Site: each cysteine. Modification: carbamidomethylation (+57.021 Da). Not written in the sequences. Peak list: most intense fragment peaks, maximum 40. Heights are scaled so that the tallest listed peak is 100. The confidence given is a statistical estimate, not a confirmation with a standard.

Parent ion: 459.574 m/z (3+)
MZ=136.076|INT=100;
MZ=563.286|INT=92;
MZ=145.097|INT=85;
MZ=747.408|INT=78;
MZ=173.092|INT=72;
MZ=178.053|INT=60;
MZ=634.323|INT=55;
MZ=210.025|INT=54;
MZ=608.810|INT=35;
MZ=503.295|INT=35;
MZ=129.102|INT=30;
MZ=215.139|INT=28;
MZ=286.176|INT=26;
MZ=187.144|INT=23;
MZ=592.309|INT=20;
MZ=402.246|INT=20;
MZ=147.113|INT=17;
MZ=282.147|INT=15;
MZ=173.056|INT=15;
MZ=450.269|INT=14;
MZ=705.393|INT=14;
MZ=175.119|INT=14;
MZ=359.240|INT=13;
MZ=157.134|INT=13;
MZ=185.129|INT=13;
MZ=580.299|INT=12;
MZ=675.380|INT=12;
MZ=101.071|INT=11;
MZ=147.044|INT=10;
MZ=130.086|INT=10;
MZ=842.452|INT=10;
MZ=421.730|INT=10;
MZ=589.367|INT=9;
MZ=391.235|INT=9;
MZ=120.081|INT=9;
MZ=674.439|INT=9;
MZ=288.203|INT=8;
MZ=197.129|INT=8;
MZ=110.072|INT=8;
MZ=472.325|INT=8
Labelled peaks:
147.113 y(1)
842.452 b(7)
421.730 b(7)++
129.102 y(1)-H2O
130.086 y(1)-NH3
215.139 a(2)
Assignment: LELGKDWESATK, probability 60%
Precursor neutral mass: 1375.700 Da

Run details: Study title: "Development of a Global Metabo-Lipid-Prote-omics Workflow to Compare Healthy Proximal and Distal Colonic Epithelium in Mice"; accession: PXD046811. The specimen is from Mus musculus. Experimental condition: genotype: wild type; health: healthy. Enzyme: trypsin. Mass spectrometer: Q Exactive HF-X. Fragmentation method: HCD.